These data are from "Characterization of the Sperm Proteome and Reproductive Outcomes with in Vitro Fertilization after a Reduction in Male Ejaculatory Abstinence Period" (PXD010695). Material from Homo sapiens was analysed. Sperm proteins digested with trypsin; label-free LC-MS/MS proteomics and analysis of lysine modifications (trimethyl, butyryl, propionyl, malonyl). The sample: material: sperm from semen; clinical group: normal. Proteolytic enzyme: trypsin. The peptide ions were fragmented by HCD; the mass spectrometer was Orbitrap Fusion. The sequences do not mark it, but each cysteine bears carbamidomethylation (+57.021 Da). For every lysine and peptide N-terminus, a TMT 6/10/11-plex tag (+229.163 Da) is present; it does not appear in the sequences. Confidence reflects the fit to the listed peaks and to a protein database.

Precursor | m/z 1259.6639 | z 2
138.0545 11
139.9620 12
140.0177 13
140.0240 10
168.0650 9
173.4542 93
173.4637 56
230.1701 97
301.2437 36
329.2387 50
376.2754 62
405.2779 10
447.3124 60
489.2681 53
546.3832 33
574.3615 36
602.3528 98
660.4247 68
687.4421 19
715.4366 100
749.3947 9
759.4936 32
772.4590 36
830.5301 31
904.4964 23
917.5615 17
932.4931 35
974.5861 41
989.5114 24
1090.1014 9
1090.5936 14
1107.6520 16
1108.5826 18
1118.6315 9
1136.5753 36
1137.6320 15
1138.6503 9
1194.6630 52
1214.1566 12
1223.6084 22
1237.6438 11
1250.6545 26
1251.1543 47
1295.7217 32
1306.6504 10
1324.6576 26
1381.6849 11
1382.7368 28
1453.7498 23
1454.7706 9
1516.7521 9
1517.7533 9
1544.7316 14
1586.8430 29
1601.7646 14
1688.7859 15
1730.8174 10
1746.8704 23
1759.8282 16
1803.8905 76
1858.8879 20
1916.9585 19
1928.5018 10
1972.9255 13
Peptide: VCLIGCGFSTGYGSAVNVAK
How sure: 99%
Competing matches: nothing close
PTMs: only the fixed ones
Molecular formula: C105[13C]8H182N26[15N]2O32S2
Neutral mass: 2517.313 Da
Identified fragments:
138.0545 11 unknown
139.9620 12 unknown
140.0177 13 unknown
140.0240 10 unknown
168.0650 9 unknown
173.4542 93 unknown
173.4637 56 unknown
230.1701 97 tag ion
301.2437 36 a1
329.2387 50 b1
376.2754 62 y1
405.2779 10 unknown
447.3124 60 y2
489.2681 53 b2
546.3832 33 y3
574.3615 36 a3
602.3528 98 b3
660.4247 68 y4
687.4421 19 a4
715.4366 100 b4
749.3947 9 unknown
759.4936 32 y5
772.4590 36 b5
830.5301 31 y6
904.4964 23 a6
917.5615 17 y7
932.4931 35 b6
974.5861 41 y8
989.5114 24 b7
1090.1014 9 unknown
1090.5936 14 unknown
1107.6520 16 unknown
1108.5826 18 a8
1118.6315 9 unknown
1136.5753 36 b8
1137.6320 15 y9
1138.6503 9 unknown
1194.6630 52 y10
1214.1566 12 unknown
1223.6084 22 b9
1237.6438 11 unknown
1250.6545 26 parent-18^2
1251.1543 47 parent-17^2
1295.7217 32 y11
1306.6504 10 b10-18
1324.6576 26 b10
1381.6849 11 b11
1382.7368 28 y12
1453.7498 23 unknown
1454.7706 9 unknown
1516.7521 9 a12
1517.7533 9 a12 iso1
1544.7316 14 b12
1586.8430 29 y14
1601.7646 14 b13
1688.7859 15 b14
1730.8174 10 unknown
1746.8704 23 y15
1759.8282 16 b15
1803.8905 76 y16
1858.8879 20 b16
1916.9585 19 y17
1928.5018 10 unknown
1972.9255 13 b17